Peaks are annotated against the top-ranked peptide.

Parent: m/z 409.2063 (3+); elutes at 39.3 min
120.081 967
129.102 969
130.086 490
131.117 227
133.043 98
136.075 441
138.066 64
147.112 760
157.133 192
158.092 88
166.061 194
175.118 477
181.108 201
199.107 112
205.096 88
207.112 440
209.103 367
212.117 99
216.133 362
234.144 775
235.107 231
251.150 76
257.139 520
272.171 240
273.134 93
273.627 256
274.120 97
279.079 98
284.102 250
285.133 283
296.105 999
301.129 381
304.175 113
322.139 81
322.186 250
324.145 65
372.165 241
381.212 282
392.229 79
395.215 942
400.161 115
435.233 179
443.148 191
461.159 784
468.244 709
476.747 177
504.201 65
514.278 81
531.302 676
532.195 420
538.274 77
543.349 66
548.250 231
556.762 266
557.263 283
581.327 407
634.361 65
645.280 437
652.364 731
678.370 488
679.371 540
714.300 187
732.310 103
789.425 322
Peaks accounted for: 147.11 y1 +K, 234.14 y2 +S, 381.21 y3 +F, 468.24 y4 +S, 581.33 y5 +I, 652.36 y6 +A, 789.43 y7 +H, 395.22 y7(2+), 476.75 y8(2+) +Y, 556.76 y9(2+) +C(cam), 274.12 b2 +IC(cam), 645.28 b5 +YHA, 129.10 y1-H2O, 130.09 y1-NH3, 216.13 y2-H2O, 548.25 y9-NH3(2+), 181.11 internal-HA-CO, 207.11 internal-SF-CO, 209.10 internal-HA, 235.11 internal-SF, 273.13 internal-YH-CO, 301.13 internal-YH, 322.14 internal-SFS, 322.19 internal-HAI, 372.17 internal-YHA, 461.16 internal-C(cam)YH, 532.20 internal-C(cam)YHA, 120.08 F immonium, 133.04 C(cam) immonium, 136.08 Y immonium, 557.26 y9(2+) isotope
Likeliest peptide: IC(cam)YHAISFSK 99%
PTMs: carbamidomethylation on C2; Chemical formula: C56H84N14O15S; Intensity explained: 64%; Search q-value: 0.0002; Source protein: Chitobiosyldiphosphodolichol beta-mannosyltransferase (ALG1, P16661); Neutral mass: 1224.597 Da; Order taken from the database: none

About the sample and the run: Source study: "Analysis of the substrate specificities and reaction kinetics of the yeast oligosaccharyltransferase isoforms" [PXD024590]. Biological source: Saccharomyces cerevisiae. The study compares the two isoforms of the yeast oligosaccharyltransferase complex, containing either Ost3p or Ost6p, purified from engineered strains that express only one isoform. Mass spectrometry of the purified complexes measured glycosylation site occupancy (after EndoH treatment) and site-specific glycan profiles on the complex glycoproteins Stt3p, Wbp1p and Ost1p. Kinetic assays with synthetic peptides and lipid-linked oligosaccharides were done separately by UPLC. Recorded for this sample: strain: BY4742 derivative; material: purified oligosaccharyltransferase complex; genotype: OST3 complex only (ost6 deletion, OST3 overexpression, OST4-1D4 tag); extract: tryptic peptides, EndoH deglycosylated. Proteolysis: trypsin. Acquired on Q Exactive with HCD.